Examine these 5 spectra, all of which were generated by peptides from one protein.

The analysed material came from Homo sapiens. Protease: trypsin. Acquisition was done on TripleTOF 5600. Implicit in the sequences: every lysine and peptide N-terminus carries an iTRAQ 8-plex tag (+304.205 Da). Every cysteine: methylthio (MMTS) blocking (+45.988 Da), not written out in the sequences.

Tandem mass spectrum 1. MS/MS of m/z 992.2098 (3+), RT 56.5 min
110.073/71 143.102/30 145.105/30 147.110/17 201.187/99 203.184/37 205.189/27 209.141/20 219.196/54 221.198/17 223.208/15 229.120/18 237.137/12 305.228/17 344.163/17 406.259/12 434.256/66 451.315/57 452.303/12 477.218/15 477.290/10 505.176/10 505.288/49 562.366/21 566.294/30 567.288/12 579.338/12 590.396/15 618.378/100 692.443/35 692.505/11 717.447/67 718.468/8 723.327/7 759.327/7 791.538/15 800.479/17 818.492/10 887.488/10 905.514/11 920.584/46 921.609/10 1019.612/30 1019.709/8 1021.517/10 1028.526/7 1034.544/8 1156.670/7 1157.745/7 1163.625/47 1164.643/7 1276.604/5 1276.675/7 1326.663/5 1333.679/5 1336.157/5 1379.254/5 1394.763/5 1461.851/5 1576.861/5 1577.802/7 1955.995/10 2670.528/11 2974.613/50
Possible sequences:
1. EAIVTSEELGQDLEHVEVLQK 0.99
Fragment matches: {"y1": 451.315, "y4": 791.538, "y5": 920.584, "b1": 434.256, "b2": 505.288, "b3": 618.378, "b4": 717.447, "b5": 818.492, "b6": 905.514, "b8": 1163.625, "b9": 1276.675, "b15": 1955.995, "b5-H2O": 800.479, "a1": 406.259, "a2": 477.290, "precursor": 2974.613, "internal HV-CO": 209.141, "internal DL": 229.120, "internal HV": 237.137, "imm. H": 110.073}

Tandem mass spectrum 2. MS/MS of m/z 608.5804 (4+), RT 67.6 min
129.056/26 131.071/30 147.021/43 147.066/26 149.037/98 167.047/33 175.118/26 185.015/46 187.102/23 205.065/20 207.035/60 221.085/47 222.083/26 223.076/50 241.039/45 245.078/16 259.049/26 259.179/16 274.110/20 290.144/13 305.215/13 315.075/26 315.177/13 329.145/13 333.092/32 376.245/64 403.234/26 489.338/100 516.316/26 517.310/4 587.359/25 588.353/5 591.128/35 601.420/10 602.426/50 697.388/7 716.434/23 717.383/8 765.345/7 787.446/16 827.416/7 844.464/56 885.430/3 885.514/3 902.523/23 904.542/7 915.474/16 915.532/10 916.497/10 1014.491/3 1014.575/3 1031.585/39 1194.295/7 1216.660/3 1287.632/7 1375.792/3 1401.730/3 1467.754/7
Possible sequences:
1. ALINADELASDVAGAEALLDR 0.99
Fragment matches: {"y1": 175.118, "y2": 290.144, "y3": 403.234, "y4": 516.316, "y5": 587.359, "y7": 787.446, "y8": 844.464, "y9": 915.474, "y10": 1014.575, "y13": 1287.632, "b1": 376.245, "b2": 489.338, "b3": 602.426, "b6": 902.523, "b7": 1031.585, "y8-NH3": 827.416, "b6-NH3": 885.514, "whole tag": 305.215}

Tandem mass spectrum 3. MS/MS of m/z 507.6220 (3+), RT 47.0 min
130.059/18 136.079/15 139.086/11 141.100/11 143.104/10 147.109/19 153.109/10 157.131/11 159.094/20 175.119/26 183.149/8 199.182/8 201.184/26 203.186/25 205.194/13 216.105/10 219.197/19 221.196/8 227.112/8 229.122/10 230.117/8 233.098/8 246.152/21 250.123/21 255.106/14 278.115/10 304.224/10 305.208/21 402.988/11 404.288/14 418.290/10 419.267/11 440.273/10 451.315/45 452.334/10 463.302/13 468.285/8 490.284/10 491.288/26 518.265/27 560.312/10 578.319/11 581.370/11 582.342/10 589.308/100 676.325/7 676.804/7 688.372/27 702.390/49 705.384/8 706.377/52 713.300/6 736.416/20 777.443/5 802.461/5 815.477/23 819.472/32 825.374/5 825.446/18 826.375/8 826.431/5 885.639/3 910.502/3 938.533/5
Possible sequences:
1. WSQLLANSAAR 0.99
Fragment matches: {"y1": 175.119, "y2": 246.152, "y5": 518.265, "y6": 589.308, "y7": 702.390, "y8": 815.477, "b1": 491.288, "b2": 578.319, "b3": 706.377, "b4": 819.472, "b2-H2O": 560.312, "b3-H2O": 688.372, "a1": 463.302, "imm. W": 159.094}

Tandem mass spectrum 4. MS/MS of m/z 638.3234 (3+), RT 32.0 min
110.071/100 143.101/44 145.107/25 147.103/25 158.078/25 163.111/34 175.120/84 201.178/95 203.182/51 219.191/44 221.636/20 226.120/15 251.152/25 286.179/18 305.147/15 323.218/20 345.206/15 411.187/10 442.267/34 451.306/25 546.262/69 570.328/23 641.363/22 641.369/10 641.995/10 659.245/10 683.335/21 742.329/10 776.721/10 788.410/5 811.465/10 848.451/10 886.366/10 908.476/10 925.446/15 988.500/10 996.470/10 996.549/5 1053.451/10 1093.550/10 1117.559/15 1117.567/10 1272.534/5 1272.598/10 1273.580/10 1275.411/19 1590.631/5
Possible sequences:
1. HQAFEAELHANADR 0.99
Fragment matches: {"y1": 175.120, "y5": 546.262, "y6": 683.335, "y8": 925.446, "y9": 996.470, "y11": 1272.598, "b1": 442.267, "b1++": 221.636, "b2": 570.328, "b3": 641.369, "b6": 988.500, "b7": 1117.559, "imm. H": 110.071}

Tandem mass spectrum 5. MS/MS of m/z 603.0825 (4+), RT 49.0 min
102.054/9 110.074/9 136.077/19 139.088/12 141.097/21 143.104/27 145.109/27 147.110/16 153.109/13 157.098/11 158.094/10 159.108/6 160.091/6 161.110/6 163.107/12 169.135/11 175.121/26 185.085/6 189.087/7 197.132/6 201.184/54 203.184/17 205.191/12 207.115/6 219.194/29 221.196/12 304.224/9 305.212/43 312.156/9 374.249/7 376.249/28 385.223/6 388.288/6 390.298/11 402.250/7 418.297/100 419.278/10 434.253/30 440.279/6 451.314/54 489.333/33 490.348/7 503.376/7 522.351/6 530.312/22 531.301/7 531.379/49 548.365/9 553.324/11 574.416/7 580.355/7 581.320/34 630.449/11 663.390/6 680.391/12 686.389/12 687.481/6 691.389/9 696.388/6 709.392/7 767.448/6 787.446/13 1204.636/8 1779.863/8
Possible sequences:
1. LLVGSEDYGRDLTGVQNLR 0.99
Fragment matches: {"y1": 175.121, "y3": 402.250, "y4": 530.312, "y6": 686.389, "y7": 787.446, "y16": 1779.863, "b1": 418.297, "b2": 531.379, "b3": 630.449, "b4": 687.481, "y1-NH3": 158.094, "y3-NH3": 385.223, "a1": 390.298, "imm. E": 102.054, "imm. Y": 136.077, "whole tag": 305.212}

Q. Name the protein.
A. Spectrin alpha chain, non-erythrocytic 1 (SPTAN1, Q13813).